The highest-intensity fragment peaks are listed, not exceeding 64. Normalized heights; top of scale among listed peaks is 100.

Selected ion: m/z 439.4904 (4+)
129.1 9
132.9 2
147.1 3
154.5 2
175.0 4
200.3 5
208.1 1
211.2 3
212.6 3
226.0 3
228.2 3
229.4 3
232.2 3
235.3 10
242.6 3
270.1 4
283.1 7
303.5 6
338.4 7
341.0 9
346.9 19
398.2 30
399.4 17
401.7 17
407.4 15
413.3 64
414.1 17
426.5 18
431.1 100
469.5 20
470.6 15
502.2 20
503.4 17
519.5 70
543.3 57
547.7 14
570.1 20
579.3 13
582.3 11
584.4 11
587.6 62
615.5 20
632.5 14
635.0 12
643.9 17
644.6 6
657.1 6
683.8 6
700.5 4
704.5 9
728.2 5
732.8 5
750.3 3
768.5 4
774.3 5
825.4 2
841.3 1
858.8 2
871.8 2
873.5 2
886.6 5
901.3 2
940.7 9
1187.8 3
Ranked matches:
1. KSSSEAKPTSLGLAGGHK [secure]
Mods: none; Chemical formula: C74H127N23O26; Calculated mass: 1753.9323 Da; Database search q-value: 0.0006; Protein: Protein capicua homolog (CIC, Q96RK0); Location: 1185-1202; Taxon: Homo sapiens; Residues whose order the peaks leave open: A6-K7, T9-G12, G15-H17
Assigned peaks:
y1-18: 129.1
y1: 147.1
y5(2+): 235.3
y11(3+): 346.9
y4: 398.2
y13(3+): 413.3
y5: 469.5
b10(2+) or b5-17: 502.2
y11(2+): 519.5
y17(3+): 543.3
y6: 582.3
b12(2+): 587.6
b13-18(2+): 635.0
b13(2+): 643.9
y14(2+): 683.8
b7-18: 700.5
y10: 940.7

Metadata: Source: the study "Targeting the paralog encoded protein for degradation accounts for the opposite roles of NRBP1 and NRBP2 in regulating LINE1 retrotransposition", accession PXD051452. Organism: Homo sapiens. Conditions of this sample: strain: MCF-7; material: cells; extract: immunoprecipitate, in-gel trypsin digest. The digest was prepared with trypsin. Fragments were measured at unit resolution, so match them within 0.5 m/z.